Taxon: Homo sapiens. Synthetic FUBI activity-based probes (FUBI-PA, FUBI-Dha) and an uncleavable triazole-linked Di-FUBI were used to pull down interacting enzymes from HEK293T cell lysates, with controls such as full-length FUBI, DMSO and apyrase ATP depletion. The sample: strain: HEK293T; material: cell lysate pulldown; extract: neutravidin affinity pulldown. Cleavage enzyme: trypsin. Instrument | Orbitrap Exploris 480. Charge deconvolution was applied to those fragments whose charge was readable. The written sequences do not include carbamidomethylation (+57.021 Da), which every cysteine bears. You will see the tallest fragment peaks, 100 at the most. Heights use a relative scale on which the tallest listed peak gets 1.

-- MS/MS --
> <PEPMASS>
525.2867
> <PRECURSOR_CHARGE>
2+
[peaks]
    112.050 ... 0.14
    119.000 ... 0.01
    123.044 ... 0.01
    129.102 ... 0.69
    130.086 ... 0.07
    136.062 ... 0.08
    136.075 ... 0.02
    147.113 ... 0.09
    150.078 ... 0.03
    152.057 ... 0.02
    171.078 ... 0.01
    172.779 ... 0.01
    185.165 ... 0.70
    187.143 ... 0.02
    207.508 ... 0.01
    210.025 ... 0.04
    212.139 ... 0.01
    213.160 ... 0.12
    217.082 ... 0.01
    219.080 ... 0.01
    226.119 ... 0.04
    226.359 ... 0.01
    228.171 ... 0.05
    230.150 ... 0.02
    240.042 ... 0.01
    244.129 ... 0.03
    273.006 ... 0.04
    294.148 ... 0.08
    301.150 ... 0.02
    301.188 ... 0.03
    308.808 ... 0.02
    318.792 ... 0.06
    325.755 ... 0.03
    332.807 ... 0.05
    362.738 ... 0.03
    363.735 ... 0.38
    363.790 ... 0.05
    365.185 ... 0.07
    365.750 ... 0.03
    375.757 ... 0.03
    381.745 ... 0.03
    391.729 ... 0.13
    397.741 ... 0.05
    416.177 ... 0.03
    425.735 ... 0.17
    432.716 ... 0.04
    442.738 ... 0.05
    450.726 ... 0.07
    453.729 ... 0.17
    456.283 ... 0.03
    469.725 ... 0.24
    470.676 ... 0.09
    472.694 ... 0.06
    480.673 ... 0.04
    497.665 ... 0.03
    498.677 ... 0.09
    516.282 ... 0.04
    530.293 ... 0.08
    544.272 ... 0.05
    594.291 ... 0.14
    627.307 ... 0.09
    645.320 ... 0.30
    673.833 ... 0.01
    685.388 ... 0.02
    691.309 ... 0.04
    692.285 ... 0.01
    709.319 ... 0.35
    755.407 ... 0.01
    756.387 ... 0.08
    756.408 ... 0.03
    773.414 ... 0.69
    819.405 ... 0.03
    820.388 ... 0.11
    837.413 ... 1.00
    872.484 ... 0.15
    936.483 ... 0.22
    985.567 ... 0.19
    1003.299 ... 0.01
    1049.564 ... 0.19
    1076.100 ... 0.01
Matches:
#1 LVKDTQAM(+15.99)K [very high, 99%]
Modifications: oxidation on M8
Molecular formula: C44H80N12O15S
Calculated mass: 1048.5587 Da
Mass error: +0.2 ppm
Bonds covered: 7 of 8
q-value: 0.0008
Protein: Pyruvate carboxylase, mitochondrial (PC, P11498)
Organism: Homo sapiens
Cleavage: one end was not made by the enzyme
Fragment matches: 129.102 = y1-H2O | 130.086 = y1-NH3 | 147.113 = y1 | 185.165 = a2 | 213.160 = b2 | 230.150 = y2-CH4SO | 294.148 = y2 | 301.150 = TQA internal | 301.188 = y3-CH4SO | 365.185 = y3 | 416.177 = DTQA internal | 456.283 = b4 | 516.282 = precursor-H2O++ | 530.293 = y5-CH4SO | 594.291 = y5 | 645.320 = y6-CH4SO | 685.388 = b6 | 691.309 = y6-H2O | 692.285 = y6-NH3 | 709.319 = y6 | 773.414 = y7-CH4SO | 819.405 = y7-H2O | 820.388 = y7-NH3 | 837.413 = y7 | 872.484 = y8-CH4SO | 936.483 = y8 | 1049.564 = precursor